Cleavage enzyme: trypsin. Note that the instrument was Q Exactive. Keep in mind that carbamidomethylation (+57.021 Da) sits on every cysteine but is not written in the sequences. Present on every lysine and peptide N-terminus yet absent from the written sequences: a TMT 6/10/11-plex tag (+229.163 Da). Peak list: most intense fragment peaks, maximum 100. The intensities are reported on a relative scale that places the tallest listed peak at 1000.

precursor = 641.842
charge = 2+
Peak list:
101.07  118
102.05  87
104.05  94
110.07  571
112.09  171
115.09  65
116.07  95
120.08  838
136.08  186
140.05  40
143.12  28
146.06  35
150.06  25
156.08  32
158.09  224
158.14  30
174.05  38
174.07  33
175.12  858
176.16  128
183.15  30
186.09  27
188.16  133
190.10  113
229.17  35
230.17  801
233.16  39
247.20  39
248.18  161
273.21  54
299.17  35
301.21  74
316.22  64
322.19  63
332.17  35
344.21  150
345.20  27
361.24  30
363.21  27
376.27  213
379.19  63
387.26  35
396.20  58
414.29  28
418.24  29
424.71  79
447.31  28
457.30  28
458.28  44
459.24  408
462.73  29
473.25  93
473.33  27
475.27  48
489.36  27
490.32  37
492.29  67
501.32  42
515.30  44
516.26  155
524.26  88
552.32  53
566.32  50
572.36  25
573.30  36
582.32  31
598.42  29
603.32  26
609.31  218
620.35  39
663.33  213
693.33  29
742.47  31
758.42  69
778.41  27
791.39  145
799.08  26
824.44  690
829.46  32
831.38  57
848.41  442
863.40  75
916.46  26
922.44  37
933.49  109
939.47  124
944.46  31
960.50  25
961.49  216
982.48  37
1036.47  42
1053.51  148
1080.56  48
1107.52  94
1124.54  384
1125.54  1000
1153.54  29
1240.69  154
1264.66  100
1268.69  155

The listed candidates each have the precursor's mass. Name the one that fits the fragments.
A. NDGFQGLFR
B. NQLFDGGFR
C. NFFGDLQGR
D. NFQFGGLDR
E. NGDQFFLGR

Candidate A, NDGFQGLFR. Matched b and y ions: 13 for A, 5 for B, 3 for C, 3 for D and 6 for E.

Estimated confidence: 99%
Interpreted peaks:
- y1, 175.12
- y2, 322.19
- y4, 492.29
- y5, 620.35
- y7, 824.44
- y8, 939.47
- b1, 344.21
- b2, 459.24
- b3, 516.26
- b4, 663.33
- b5, 791.39
- b6, 848.41
- b7, 961.49
- y1-NH3, 158.09
- y3-NH3, 418.24
- y4-NH3, 475.27
- y5-NH3, 603.32
- y8-NH3, 922.44
- b6-NH3, 831.38
- b7-NH3, 944.46
- a1, 316.22
- a7, 933.49
- QGL internal, 299.17
- immonium Q, 101.07
- immonium R-NH3, 112.09
- immonium F, 120.08
- tag ion, 230.17